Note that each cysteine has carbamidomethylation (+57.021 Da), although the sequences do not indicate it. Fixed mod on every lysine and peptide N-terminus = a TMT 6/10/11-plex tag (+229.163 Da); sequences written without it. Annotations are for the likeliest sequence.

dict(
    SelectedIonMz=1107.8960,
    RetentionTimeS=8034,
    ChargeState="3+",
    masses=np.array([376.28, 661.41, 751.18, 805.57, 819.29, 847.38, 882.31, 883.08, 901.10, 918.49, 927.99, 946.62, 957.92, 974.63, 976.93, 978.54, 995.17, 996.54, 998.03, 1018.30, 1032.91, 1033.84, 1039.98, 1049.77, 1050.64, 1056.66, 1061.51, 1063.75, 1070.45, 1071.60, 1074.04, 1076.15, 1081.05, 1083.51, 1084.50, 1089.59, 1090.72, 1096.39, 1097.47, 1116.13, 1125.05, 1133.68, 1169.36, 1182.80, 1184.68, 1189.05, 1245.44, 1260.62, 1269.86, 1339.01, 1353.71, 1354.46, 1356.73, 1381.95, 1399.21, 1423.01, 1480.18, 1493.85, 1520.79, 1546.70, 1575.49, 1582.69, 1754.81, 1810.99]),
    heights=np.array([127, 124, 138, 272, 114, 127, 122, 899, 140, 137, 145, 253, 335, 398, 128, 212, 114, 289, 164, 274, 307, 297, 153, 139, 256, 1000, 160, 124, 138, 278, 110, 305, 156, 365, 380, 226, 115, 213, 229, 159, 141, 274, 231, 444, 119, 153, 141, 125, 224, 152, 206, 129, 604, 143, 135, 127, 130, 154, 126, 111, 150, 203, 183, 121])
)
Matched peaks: 376.28 = y(1) | 819.29 = b(14)-H2O++ | 974.63 = b(17)-H2O++ | 978.54 = y(6)-H2O | 996.54 = y(6) | 1018.30 = b(18)-H2O++ | 1056.66 = b(8) | 1070.45 = b(19)++ | 1076.15 = y(18)-H2O++ | 1083.51 = y(7) | 1133.68 = y(19)++ | 1182.80 = y(8) | 1269.86 = y(9) | 1353.71 = y(23)++ | 1356.73 = y(10) | 1381.95 = b(11) | 1399.21 = b(25)-H2O++ | 1493.85 = y(11) | 1754.81 = y(14) | 1810.99 = b(16)-H2O
Proposed peptide: NSGQIEVVPEVSVSSSHSSVSSCLEMK (probable)
Elemental formula: C133[13C]8H235N35[15N]2O50S2; Mass error: +0.8 ppm; Share of listed intensity explained: 40%; Bonds covered: 11 of 26; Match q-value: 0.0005; Protein match: PHD finger protein 3 (PHF3, Q92576); Taxon: Homo sapiens; Observed mass: 3320.666 Da; Stretches of unproven order: N1-Q4, I5-V8, P9-V11, S12-V13, S22-M26

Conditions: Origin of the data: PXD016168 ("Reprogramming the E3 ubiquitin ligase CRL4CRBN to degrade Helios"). The sample derives from Homo sapiens. Experimental condition: run type: fraction series; strain: Jurkat; material: cells; health: T-cell acute lymphoblastic leukemia cell line; time: 4 hours; tmt channels: vehicle (DMSO) x3, ALV1 1 µM, ALV2 1 µM; fraction: 14. Protease used: trypsin. Acquired on Orbitrap Fusion Lumos with CID. Fragment m/z values are accurate only to about 0.5.